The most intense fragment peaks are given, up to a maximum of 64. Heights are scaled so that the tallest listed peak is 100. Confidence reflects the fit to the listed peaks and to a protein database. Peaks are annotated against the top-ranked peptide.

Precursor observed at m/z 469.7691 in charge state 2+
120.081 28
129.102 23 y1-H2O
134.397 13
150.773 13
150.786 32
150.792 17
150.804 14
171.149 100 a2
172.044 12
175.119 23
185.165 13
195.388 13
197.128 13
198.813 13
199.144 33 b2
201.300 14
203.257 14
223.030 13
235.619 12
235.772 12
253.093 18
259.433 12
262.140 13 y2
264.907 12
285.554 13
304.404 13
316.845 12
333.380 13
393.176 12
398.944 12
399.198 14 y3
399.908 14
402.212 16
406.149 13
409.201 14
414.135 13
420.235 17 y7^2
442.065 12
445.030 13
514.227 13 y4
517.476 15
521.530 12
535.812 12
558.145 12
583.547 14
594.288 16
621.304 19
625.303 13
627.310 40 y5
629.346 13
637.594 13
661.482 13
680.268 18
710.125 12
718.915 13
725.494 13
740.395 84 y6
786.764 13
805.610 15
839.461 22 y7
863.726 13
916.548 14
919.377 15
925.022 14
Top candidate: VVLLDHDK
Confidence: 0.99
Alternative assignments: none
Mods: none; Theoretical neutral mass: 937.5233 Da; Precursor mass error: +0.4 ppm; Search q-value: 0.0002; Source protein: anthranilate synthase (CHLRE_06g306601v5, A0A2K3DRC8); Species: Chlamydomonas reinhardtii; Observed mass: 937.524 Da; Residues the ladder does not order: D7-K8

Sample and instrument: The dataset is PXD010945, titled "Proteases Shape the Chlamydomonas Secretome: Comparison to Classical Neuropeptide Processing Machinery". The sample originates from Chlamydomonas reinhardtii. Soluble mating secretome separated by SDS-PAGE, gel slices in-gel digested with trypsin; nanoUPLC C18 reversed-phase, 3-35% acetonitrile gradient, Orbitrap Fusion DDA; Mascot search. Conditions of this sample: material: soluble secretome of mating gametes; extract: SDS-PAGE gel slice, tryptic digest. enzyme=trypsin. Run on Orbitrap Fusion.